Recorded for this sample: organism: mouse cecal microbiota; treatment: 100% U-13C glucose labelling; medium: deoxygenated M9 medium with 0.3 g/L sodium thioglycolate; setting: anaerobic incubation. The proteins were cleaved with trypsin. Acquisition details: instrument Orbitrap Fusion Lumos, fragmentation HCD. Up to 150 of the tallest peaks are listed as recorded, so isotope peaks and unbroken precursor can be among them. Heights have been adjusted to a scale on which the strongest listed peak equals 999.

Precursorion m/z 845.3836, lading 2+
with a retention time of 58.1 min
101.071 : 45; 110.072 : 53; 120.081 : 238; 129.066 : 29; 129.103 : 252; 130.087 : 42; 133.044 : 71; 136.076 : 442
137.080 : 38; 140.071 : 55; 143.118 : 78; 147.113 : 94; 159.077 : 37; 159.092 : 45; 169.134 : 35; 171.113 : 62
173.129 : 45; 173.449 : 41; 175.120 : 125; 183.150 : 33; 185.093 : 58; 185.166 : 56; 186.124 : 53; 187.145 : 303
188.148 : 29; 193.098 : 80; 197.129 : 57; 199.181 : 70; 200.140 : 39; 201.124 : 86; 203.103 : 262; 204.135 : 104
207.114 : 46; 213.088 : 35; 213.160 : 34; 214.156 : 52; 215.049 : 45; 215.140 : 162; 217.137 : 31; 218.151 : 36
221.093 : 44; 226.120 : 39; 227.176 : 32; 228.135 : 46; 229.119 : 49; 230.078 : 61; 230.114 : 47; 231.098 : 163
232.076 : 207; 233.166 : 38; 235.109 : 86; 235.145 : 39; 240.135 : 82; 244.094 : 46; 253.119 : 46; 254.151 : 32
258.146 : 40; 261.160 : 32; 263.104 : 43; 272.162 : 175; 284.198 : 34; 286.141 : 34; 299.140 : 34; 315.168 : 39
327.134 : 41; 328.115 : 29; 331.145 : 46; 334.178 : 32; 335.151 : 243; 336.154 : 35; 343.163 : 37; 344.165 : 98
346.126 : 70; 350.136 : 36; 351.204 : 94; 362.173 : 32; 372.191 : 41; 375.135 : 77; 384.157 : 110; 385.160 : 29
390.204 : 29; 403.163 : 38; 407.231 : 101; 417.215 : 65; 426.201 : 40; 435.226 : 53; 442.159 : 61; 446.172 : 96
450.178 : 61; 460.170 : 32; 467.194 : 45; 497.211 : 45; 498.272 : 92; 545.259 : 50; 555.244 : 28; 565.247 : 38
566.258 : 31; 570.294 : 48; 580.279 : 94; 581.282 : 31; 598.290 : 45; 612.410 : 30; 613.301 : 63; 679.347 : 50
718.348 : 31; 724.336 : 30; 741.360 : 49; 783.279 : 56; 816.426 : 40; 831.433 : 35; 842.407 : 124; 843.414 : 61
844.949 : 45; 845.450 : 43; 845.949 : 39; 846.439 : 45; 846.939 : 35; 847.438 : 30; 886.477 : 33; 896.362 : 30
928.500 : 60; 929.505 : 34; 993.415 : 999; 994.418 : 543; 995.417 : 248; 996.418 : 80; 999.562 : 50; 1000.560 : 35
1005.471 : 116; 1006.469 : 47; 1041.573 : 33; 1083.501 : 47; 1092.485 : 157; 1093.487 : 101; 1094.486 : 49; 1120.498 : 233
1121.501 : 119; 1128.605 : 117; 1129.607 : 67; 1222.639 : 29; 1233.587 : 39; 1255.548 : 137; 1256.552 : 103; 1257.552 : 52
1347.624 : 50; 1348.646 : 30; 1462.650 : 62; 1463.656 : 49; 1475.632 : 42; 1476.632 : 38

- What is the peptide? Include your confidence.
  TLGYYVPLSMDDC(+57.02)R [very strong, 99%]

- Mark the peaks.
  133.044: C(cam) immonium | 136.076: Y immonium | 137.080: Y immonium isotope | 175.120: y1 | 187.145: a2 | 188.148: a2 isotope | 197.129: b2-H2O | 215.140: b2 | 254.151: b3-H2O | 272.162: b3 | 334.178: int. LGY | 335.151: y2 | 336.154: y2 isotope | 384.157: int. GYY | 385.160: int. GYY isotope | 407.231: a4 | 417.215: b4-H2O | 426.201: int. YYV | 435.226: b4 | 450.178: y3 | 497.211: y8^2 | 570.294: a5 | 580.279: b5-H2O | 581.282: b5-H2O isotope | 598.290: b5 | 679.347: b6-H2O | 783.279: y6 | 896.362: y7 | 993.415: y8 | 994.418: y8 isotope | 995.417: y8 2nd isotope | 996.418: y8 3rd isotope | 1092.485: y9 | 1093.487: y9 isotope | 1094.486: y9 2nd isotope | 1255.548: y10 | 1256.552: y10 isotope | 1257.552: y10 2nd isotope | 1475.632: y12 | 1476.632: y12 isotope

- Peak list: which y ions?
  y1, y2, y3, y6, y7, y8, y9, y10 and y12.